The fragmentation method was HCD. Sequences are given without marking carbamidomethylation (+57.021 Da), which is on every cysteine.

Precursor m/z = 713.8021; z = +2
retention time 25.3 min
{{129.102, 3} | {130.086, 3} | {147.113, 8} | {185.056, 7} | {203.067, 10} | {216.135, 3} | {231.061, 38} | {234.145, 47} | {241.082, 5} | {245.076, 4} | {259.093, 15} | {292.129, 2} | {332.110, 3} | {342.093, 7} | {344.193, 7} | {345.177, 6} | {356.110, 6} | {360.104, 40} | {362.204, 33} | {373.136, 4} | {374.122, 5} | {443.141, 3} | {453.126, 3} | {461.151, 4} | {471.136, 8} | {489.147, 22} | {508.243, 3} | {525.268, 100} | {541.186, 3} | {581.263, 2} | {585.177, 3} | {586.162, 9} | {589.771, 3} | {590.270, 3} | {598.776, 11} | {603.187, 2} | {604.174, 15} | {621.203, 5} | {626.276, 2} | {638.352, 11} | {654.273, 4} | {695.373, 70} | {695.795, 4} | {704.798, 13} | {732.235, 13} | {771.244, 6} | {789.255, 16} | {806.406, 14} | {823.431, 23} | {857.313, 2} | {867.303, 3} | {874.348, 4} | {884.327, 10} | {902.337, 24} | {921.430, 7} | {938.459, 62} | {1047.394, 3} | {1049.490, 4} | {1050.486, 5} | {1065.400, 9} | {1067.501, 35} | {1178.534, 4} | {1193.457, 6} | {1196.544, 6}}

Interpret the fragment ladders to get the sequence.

The uncharged mass of the precursor at m/z 713.8021 (2+) is 1425.590 Da.

The y ladder begins at 19.018 (water plus a proton) and is read from the C-terminus:
y1 147.113: +128.095 = K
y2 234.145: +87.032 = S
y3 362.204: +128.059 = Q
y4 525.268: +163.064 = Y
y5 638.352: +113.084 = L/I
y6 695.373: +57.021 = G
y7 823.431: +128.058 = Q
y8 938.459: +115.028 = D
y9 1067.501: +129.042 = E
y10 1196.544: +129.043 = E
Difference between MH+ and the last y ion: 230.05 = tentatively D + D

Reading from the N-terminal end, the b series starts at a proton (1.007):
b2 231.061: +230.054 = tentatively D + D
b3 360.104: +129.043 = E
b4 489.147: +129.043 = E
b5 604.174: +115.027 = D
b6 732.235: +128.061 = Q
b7 789.255: +57.020 = G
b8 902.337: +113.082 = L/I
b9 1065.400: +163.063 = Y
b10 1193.457: +128.057 = Q
The last b ion falls 215.13 short of MH+ minus water, which corresponds to a gap, perhaps K + S

The steps fix [230.054 Da]EEDQGLYQSK, where a mass stands for residues that they leave open. Read L as L or I.

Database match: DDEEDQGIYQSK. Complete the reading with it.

DD weighs 230.054, for the gap of 230.054.
The whole peptide comes to 1425.590 Da, against 1425.590 measured.

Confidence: confident, 99%
Ions assigned: 129.102 [y1-H2O], 130.086 [y1-NH3], 147.113 [y1], 203.067 [a2], 216.135 [y2-H2O], 231.061 [b2], 234.145 [y2], 241.082 [int. EE-H2O], 245.076 [int. DE], 259.093 [int. EE], 292.129 [int. YQ], 332.110 [a3], 342.093 [b3-H2O], 344.193 [y3-H2O], 345.177 [y3-NH3], 356.110 [int. DEE-H2O], 360.104 [b3], 362.204 [y3], 373.136 [int. EDQ], 374.122 [int. DEE], 461.151 [a4], 471.136 [b4-H2O], 489.147 [b4], 508.243 [y4-NH3], 525.268 [y4], 586.162 [b5-H2O], 589.771 [y10-H2O++], 590.270 [y10-H2O++ 13C], 598.776 [y10++], 604.174 [b5], 638.352 [y5], 695.373 [y6], 704.798 [precursor-H2O++], 732.235 [b6], 771.244 [b7-H2O], 789.255 [b7], 806.406 [y7-NH3], 823.431 [y7], 874.348 [a8], 884.327 [b8-H2O], 902.337 [b8], 921.430 [y8-NH3], 938.459 [y8], 1047.394 [b9-H2O], 1049.490 [y9-H2O], 1050.486 [y9-H2O 13C], 1065.400 [b9], 1067.501 [y9], 1178.534 [y10-H2O], 1193.457 [b10], 1196.544 [y10]